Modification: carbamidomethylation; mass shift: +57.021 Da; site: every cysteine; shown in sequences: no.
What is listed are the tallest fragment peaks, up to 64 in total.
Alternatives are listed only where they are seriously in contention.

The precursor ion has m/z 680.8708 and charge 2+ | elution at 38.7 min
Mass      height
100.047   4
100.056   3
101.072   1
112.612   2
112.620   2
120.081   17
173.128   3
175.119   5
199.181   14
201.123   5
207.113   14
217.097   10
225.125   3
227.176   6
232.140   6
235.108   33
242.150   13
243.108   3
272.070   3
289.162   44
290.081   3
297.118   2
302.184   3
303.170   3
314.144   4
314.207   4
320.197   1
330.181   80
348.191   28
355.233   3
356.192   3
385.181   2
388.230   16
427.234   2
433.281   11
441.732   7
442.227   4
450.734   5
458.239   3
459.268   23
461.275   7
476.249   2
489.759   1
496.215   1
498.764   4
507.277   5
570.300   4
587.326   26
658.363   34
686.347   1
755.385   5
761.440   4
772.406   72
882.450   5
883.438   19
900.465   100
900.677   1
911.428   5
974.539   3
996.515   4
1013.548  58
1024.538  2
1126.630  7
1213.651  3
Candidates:
  FSIIQNAQAVGGR (confidence 99%)
Modifications: none | Elemental formula: C59H97N19O18 | Mass error: +0.8 ppm | Backbone bonds with an ion: 11 of 12 | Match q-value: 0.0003 | From protein: transketolase (PSYICH_LOCUS14143, A0A9P0DD90) | Position in protein: 542-554 | Species: Psylliodes chrysocephalus | Neutral mass: 1359.727 Da
Fragment matches: y1 175.12, y2 232.14, y3 289.16, y4 388.23, y5 459.27, y6 587.33, y7 658.36, y8 772.41, y9 900.47, y9(2+) 450.73, y10 1013.55, y10(2+) 507.28, y11 1126.63, b2 235.11, b3 348.19, b4 461.28, y6-NH3 570.30, y8-NH3 755.39, y9-NH3 883.44, y10-NH3 996.52, y10-NH3(2+) 498.76, b2-H2O 217.10, b3-H2O 330.18, b6-NH3 686.35, a2 207.11, a3 320.20, a4 433.28, int. SI-CO 173.13, int. II-CO 199.18, int. SI 201.12, int. II 227.18, int. IQ 242.15, int. QN 243.11, int. QNA 314.14, int. SII 314.21, int. IIQ 355.23, int. IQN 356.19, int. NAQA 385.18, imm. Q 101.07, imm. F 120.08

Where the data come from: Derived from Psylliodes chrysocephalus. Recorded for this sample: material: whole body, adult females (pool of 4). Protein cleavage by trypsin. Mass spectrometer Q Exactive, fragmentation HCD.